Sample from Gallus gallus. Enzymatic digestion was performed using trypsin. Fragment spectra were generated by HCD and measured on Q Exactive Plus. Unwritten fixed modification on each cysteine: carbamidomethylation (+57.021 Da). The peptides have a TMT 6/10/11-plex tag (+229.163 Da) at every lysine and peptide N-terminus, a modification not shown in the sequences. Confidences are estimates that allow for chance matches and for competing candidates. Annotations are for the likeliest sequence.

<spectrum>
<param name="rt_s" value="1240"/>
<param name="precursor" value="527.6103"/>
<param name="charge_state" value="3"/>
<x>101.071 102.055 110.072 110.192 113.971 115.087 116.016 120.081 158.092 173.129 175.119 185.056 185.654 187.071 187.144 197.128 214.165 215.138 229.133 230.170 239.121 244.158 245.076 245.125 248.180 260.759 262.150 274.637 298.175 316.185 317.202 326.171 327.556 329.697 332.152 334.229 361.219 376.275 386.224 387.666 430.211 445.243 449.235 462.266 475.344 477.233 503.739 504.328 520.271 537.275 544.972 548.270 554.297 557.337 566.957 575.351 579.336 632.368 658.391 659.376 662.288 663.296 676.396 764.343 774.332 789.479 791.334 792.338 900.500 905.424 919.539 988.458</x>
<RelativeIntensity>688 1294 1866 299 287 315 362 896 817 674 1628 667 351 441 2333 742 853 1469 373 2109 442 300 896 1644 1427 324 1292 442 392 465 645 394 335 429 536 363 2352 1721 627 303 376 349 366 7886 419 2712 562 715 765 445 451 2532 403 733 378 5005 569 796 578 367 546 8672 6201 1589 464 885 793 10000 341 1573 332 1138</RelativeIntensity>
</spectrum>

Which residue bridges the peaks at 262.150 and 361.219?
The match is valine (V): gap 99.069, residue mass 99.068.

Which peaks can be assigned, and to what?
175.119 y1+ +R, 262.150 y2+ +S, 361.219 y3+ +V, 462.266 y4+ +T, 575.351 y5+ +L, 676.396 y6+ +T, 789.479 y7+ +L, 317.202 b1+ +S, 477.233 b2+ +C, 548.270 b3+ +A, 663.296 b4+ +D, 792.338 b5+ +E, 905.424 b6+ +L, 158.092 y1-NH3+, 245.125 y2-NH3+, 445.243 y4-NH3+, 557.337 y5-H2O+, 658.391 y6-H2O+, 659.376 y6-NH3+, 329.697 y6-H2O++, 774.332 b5-H2O+, 988.458 b7-H2O+, 449.235 a2+, 520.271 a3+, 764.343 a5+, 187.071 internal AD, 187.144 internal LT-CO, 197.128 internal LT-H2O, 215.138 internal LT, 245.076 internal DE, 298.175 internal TLT-H2O, 316.185 internal TLT, 102.055 imm(E), 230.170 tag ion

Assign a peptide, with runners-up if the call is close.
SCADELTLTVSR
How sure: 99%
Other contenders: none

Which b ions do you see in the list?
b1, b2, b3, b4, b5 and b6.

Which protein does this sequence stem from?
PDZ and LIM domain 1 (PDLIM1, A0A8V0ZLR0), residues 72 to 83.

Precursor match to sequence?
That is an error of +0.8 ppm, since the calculated m/z is 527.6099.